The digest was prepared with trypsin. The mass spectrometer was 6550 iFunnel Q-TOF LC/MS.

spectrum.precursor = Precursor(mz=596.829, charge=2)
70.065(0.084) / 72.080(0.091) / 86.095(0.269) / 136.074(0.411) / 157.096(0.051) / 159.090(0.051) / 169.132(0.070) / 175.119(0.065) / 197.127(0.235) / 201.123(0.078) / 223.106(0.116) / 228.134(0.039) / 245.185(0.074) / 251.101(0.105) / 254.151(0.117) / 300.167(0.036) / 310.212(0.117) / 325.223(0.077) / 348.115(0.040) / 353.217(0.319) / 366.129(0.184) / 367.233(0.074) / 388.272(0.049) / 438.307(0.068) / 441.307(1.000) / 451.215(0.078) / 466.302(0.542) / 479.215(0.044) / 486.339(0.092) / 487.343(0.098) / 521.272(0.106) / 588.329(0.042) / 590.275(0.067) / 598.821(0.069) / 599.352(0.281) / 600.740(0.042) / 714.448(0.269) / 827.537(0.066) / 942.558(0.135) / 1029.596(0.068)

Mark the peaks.
175.119: y1 +R, 486.339: y4 +VIV, 714.448: y6 +DI, 827.537: y7 +I, 942.558: y8 +D, 1029.596: y9 +S, 251.101: b2 +YS, 366.129: b3 +D, 479.215: b4 +I, 348.115: b3-H2O, 223.106: a2, 451.215: a4, 588.329: p-NH3 2+, 72.080: immonium V, 86.095: immonium L/I, 136.074: immonium Y

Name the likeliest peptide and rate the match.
{"YSDIDIVIVR": 0.99}